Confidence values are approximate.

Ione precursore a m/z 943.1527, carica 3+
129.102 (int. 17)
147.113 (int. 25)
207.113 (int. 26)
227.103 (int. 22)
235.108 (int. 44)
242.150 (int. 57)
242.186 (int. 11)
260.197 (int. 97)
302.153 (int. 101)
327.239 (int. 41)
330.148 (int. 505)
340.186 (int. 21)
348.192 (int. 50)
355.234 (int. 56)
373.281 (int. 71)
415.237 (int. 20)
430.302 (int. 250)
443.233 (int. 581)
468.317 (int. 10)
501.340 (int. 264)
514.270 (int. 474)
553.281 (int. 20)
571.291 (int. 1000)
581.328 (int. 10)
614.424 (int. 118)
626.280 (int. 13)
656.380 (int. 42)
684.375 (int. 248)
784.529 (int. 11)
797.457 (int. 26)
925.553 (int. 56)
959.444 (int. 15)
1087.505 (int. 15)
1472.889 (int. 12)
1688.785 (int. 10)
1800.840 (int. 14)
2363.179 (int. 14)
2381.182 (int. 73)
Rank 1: SFLVPEILQIDEDKIQSFVNSYDK
Chance of being right: 90%
Theoretical neutral mass: 2826.4327 Da; Error: +1.2 ppm; Explained intensity: 7%; Cleavages seen: 7 of 23; Observed mass: 2826.436 Da; Cleavage: one end was not made by the enzyme
Peak labels:
129.102 (int. 17) y1-H2O
147.113 (int. 25) y1
207.113 (int. 26) a2
227.103 (int. 22) ?
235.108 (int. 44) b2
242.150 (int. 57) ?
242.186 (int. 11) ?
260.197 (int. 97) ?
302.153 (int. 101) ?
327.239 (int. 41) ?
330.148 (int. 505) ?
340.186 (int. 21) ?
348.192 (int. 50) b3
355.234 (int. 56) ?
373.281 (int. 71) ?
415.237 (int. 20) ?
430.302 (int. 250) ?
443.233 (int. 581) ?
468.317 (int. 10) ?
501.340 (int. 264) ?
514.270 (int. 474) ?
553.281 (int. 20) ?
571.291 (int. 1000) ?
581.328 (int. 10) ?
614.424 (int. 118) ?
626.280 (int. 13) y5
656.380 (int. 42) ?
684.375 (int. 248) ?
784.529 (int. 11) ?
797.457 (int. 26) ?
925.553 (int. 56) ?
959.444 (int. 15) y8
1087.505 (int. 15) y9
1472.889 (int. 12) ?
1688.785 (int. 10) ?
1800.840 (int. 14) ?
2363.179 (int. 14) y20-H2O
2381.182 (int. 73) y20

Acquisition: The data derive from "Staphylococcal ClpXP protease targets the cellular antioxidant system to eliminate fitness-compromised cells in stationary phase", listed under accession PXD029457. The sample comes from Staphylococcus aureus. The protease here was trypsin. Acquired on Orbitrap Fusion Lumos.